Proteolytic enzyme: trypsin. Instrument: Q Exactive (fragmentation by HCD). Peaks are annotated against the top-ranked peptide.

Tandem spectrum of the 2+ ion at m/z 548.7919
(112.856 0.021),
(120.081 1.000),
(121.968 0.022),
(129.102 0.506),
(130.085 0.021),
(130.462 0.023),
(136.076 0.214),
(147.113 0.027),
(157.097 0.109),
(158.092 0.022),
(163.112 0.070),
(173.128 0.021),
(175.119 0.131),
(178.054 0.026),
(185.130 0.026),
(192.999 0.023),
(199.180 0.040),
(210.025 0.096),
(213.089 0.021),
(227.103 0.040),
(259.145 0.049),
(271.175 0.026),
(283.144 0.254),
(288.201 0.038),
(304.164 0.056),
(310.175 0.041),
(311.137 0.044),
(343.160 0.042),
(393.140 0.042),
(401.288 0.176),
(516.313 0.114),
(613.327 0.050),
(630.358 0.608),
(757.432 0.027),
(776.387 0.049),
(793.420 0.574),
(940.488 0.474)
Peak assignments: 120.081 = imm F | 129.102 = a2 | 136.076 = imm Y | 157.097 = b2 | 158.092 = y1-NH3 | 175.119 = y1 | 271.175 = y2-NH3 | 283.144 = internal-FY-CO | 288.201 = y2 | 304.164 = b3 | 311.137 = internal-FY | 343.160 = internal-NDL | 393.140 = internal-YND | 401.288 = y3 | 516.313 = y4 | 613.327 = y5-NH3 | 630.358 = y5 | 776.387 = y6-NH3 | 793.420 = y6 | 940.488 = y7
Putative peptide: GVFYNDLLR
Confidence in the match: fair, 80%
Other contenders: GVFYNDILR, speculative, 20%
The sequence fits with Ile and with Leu.